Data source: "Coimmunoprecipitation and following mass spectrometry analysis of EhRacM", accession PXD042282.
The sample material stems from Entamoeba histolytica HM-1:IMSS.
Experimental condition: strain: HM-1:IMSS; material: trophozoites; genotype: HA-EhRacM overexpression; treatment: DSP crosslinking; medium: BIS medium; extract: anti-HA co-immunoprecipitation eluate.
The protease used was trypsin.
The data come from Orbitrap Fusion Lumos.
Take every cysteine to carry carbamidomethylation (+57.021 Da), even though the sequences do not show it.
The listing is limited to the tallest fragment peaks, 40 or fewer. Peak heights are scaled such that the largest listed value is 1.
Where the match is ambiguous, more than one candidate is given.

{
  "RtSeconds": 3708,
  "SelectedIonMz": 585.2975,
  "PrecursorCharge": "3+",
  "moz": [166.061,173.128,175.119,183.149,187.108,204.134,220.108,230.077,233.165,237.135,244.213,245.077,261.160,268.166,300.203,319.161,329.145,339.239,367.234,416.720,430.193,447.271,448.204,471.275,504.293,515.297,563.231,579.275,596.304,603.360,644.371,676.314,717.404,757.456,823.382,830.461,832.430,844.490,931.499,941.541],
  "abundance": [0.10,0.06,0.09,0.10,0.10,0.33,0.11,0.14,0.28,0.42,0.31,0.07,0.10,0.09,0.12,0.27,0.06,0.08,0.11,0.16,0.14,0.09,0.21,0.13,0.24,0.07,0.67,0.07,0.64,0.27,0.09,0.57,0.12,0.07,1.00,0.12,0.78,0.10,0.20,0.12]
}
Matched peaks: 204.13 y2; 319.16 y3; 448.20 y4; 563.23 y5; 676.31 y6; 823.38 y7; 237.14 b2; 447.27 b4; 504.29 b5; 603.36 b6; 717.40 b7; 832.43 b8; 416.72 b8^2+; 931.50 b9; 187.11 y2-17; 430.19 y4-18; 230.08 int ND; 233.17 int FI-28; 245.08 int DE; 261.16 int FI; 268.17 int PLG; 329.15 int VND; 367.23 int PLGV; 596.30 int PLGVND
Proposed peptide: VHPLGVNDVFIDEDGK, 0.99
Molecular formula: C78H120N20O26
Error: +1.4 ppm
Share of listed intensity explained: 80%
Cleavages seen: 12 of 15
Further peaks fit a co-eluting peptide: ASAPSLLDQIR, charge 2, m/z 585.83; its peaks: 175.12 y1; 644.37 y5; 757.46 y6; 844.49 y7; 941.54 y8